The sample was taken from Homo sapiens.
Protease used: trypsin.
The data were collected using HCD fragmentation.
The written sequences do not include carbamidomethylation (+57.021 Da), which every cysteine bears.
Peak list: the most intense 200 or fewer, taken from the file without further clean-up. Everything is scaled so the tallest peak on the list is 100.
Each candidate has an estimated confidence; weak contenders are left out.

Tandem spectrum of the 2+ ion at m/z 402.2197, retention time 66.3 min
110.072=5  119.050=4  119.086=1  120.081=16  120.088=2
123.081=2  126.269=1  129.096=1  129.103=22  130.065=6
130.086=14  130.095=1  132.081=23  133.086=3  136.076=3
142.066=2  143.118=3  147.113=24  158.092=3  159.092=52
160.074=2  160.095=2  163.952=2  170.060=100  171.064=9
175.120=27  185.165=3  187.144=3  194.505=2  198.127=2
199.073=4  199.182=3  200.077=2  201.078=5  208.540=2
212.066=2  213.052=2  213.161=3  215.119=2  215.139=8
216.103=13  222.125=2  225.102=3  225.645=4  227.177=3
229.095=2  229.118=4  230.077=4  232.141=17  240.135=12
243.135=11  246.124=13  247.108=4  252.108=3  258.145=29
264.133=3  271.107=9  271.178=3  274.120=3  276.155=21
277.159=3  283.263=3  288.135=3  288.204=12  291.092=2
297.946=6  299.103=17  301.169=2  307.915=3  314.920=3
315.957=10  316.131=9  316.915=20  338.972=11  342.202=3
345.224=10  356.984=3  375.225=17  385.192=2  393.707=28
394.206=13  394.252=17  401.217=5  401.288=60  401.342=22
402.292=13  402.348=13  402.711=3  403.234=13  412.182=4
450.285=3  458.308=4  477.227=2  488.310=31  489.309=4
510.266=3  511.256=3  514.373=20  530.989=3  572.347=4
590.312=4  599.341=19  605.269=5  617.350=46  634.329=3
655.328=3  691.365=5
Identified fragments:
  147.113 y1
  276.155 y2
  375.225 y3
  488.310 y4
  617.350 y5
  316.131 b2
  129.103 y1-H2O
  130.086 y1-NH3
  258.145 y2-H2O
  599.341 y5-H2O
  510.266 b4-H2O
  288.135 a2
  393.707 p-NH3²⁺
  342.202 int(ELV)
  159.092 W immonium
  160.095 W immonium isotope
  277.159 y2 isotope
  394.206 p-NH3²⁺ isotope
ID: WELVEK
Confidence: near certain
PTMs: none
Molecular formula: C38H58N8O11
Explained intensity: 33%